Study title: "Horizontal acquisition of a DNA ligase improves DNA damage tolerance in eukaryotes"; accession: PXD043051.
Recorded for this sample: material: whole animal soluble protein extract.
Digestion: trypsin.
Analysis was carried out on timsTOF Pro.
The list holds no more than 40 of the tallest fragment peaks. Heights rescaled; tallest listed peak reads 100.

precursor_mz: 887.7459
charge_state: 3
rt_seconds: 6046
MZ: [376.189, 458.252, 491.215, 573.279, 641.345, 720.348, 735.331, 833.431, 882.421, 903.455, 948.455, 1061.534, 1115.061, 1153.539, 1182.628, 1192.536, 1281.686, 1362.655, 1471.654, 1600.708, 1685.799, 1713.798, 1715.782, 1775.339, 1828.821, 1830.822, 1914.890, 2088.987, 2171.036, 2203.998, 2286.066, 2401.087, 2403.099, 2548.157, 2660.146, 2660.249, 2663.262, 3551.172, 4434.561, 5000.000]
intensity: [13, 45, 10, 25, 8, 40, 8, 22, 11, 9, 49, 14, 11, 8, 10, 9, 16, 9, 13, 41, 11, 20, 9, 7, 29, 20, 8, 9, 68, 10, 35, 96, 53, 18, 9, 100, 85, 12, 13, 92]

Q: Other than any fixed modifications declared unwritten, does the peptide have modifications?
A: Negative.

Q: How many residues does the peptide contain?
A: 21 residues in total.

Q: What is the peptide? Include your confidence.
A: LFDDPFDRFFGDQLDLFDPWR (0.90)

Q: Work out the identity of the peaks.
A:
- 376.189: b3
- 458.252: y3
- 491.215: b4
- 573.279: y4
- 720.348: y5
- 735.331: b6
- 833.431: y6
- 948.455: y7
- 1061.534: y8
- 1153.539: b9
- 1192.536: y19-NH3++
- 1600.708: b13
- 1685.799: a14
- 1713.798: b14
- 1828.821: b15
- 2088.987: b17
- 2171.036: y17
- 2203.998: b18
- 2286.066: y18
- 2401.087: y19
- 2548.157: y20